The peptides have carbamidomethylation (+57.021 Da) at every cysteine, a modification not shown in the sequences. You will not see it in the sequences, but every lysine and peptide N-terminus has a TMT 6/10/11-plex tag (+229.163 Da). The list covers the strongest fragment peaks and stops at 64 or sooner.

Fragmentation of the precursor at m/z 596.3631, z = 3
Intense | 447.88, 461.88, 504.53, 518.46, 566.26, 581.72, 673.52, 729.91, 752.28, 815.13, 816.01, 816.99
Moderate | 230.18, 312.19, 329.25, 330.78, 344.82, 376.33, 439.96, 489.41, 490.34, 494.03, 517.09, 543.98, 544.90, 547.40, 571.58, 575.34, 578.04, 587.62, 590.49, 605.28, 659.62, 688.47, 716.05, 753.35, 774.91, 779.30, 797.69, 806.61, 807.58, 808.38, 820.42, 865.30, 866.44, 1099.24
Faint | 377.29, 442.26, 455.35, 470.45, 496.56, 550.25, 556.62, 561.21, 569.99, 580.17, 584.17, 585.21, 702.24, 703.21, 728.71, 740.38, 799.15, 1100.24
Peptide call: TKPHLFYIPGR
Probability: 99%
Elemental formula: C80[13C]8H137N19[15N]2O18 | Explained intensity: 35% | Bond coverage: 7 of 10 | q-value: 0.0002 | Organism: Homo sapiens | Neutral mass: 1786.067 Da | Order not shown by the fragments: P3-H4, P9-R11
Fragment ions: 344.82: b2²⁺, 442.26: y4, 461.88: b4²⁺, 518.46: b5²⁺, 550.25: y9²⁺, 590.49: precursor-H2O³⁺, 605.28: y5, 673.52: b7²⁺, 688.47: b2, 728.71: y10²⁺, 729.91: b8²⁺, 752.28: y6, 753.35: y6 iso1, 865.30: y7, 866.44: y7 iso1

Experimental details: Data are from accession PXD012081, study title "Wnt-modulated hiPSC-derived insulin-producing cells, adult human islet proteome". The sample is from Homo sapiens. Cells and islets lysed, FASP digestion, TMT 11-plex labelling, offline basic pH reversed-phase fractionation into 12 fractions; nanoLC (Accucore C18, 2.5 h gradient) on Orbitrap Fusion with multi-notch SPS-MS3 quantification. Sample details: run type: fraction series; material: hiPSC-derived pancreatic endocrine cells and adult pancreatic islets (mixed in TMT pool); extract: basic pH reversed-phase peptide fraction. Protein digestion was performed with trypsin. The mass spectrometer used was Orbitrap Fusion, with CID as the fragmentation method. Fragment m/z values are accurate only to about 0.5.